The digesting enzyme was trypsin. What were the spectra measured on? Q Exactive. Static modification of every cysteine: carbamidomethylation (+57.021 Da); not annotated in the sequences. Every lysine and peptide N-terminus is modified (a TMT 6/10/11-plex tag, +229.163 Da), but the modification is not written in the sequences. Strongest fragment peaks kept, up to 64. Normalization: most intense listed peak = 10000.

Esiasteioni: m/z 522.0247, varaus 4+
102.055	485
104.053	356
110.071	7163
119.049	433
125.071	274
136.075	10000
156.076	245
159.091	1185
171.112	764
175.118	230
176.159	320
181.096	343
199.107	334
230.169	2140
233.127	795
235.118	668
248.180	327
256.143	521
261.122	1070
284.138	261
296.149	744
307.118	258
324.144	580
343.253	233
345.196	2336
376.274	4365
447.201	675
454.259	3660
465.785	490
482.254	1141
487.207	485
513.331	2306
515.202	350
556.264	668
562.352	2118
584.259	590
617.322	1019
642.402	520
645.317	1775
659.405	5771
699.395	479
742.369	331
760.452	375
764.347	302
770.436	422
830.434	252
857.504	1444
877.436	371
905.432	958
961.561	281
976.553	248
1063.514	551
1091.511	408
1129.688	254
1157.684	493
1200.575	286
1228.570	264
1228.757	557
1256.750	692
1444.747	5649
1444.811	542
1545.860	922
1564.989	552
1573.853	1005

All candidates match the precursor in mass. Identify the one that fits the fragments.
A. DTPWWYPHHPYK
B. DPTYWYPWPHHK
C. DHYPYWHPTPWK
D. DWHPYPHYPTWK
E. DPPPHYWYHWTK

Option: C; peptide: DHYPYWHPTPWK. The b and y ions that match come to 2 for A, 3 for B, 12 for C, 4 for D and 2 for E.

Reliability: very high, 99%
Annotation: immonium Y 136.075 | immonium H 110.071 | y3+ 659.405 | y1+ 376.274 | a2+ 454.259 | b1+ 345.196 | intact tag 230.169 | y2+ 562.352 | b3+ 645.317 | y5+ 857.504 | immonium W 159.091 | b2+ 482.254 | int YP 261.122 | a3+ 617.322 | b5+ 905.432 | int YP-CO 233.127 | int PT-CO 171.112 | int WH-CO 296.149 | int PYW 447.201 | int HP 235.118 | int PYWH 584.259 | int WH 324.144 | a6+ 1063.514 | int PW-CO 256.143 | int YWH 487.207 | b6+ 1091.511 | y4+ 760.452 | a5+ 877.436 | int PT-H2O 181.096 | int PT 199.107 | b4+ 742.369 | a7+ 1200.575 | b7+ 1228.570 | int PW 284.138 | y6-H2O+ 976.553